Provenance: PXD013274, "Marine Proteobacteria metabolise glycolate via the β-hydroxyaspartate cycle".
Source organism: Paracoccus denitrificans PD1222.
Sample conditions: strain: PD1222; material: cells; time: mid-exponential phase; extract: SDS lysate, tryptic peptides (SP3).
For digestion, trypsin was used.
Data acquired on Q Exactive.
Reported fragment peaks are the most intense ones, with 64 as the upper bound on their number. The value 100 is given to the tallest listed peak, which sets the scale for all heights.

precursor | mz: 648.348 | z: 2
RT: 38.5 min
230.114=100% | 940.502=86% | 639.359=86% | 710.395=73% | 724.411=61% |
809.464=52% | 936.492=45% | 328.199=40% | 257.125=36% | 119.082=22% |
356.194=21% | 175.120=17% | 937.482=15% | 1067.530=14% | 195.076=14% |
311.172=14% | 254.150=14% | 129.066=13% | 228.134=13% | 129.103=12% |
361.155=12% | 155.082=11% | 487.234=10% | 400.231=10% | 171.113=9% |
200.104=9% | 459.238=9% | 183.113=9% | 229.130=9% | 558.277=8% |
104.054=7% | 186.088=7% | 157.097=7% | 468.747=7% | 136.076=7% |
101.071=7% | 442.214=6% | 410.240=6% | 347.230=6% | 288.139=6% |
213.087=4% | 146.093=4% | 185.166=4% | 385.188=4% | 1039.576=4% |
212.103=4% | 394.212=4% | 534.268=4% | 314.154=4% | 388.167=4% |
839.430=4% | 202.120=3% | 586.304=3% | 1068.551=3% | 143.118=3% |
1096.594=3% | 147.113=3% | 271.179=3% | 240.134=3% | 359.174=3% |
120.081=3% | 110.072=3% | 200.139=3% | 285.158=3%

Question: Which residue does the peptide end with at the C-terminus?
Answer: It is arginine (R).

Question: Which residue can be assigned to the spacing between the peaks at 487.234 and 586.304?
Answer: With a residue mass of 99.068, valine (V) matches the gap of 99.070.

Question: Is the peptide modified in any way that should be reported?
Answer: No, there is none to report.

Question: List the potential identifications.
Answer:
  GAAGVMVAPAAGPAR (firm)

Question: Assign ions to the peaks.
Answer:
a2	101.071
imm M	104.054
b2	129.066
int GV-CO	129.103
int VA-CO	143.118
int GP	155.082
int GV	157.097
int VA	171.113
y1	175.120
b3	200.104
int AGV	228.134
y2-NH3	229.130
int APA	240.134
b4	257.125
int GVM	288.139
int APAA	311.172
a5	328.199
b5	356.194
int AGVM	359.174
int PAAGP	394.212
y4	400.231
a6	459.238
b6	487.234
b7	586.304
y7	639.359
y8	710.395
y9	809.464
y10	940.502
y11	1039.576
y12	1096.594
Likely also present: TQMPDPQNPIR (2+, m/z 648.82): b2 230.114, b3 361.155, y6 724.411, y8 936.492, y9 1067.530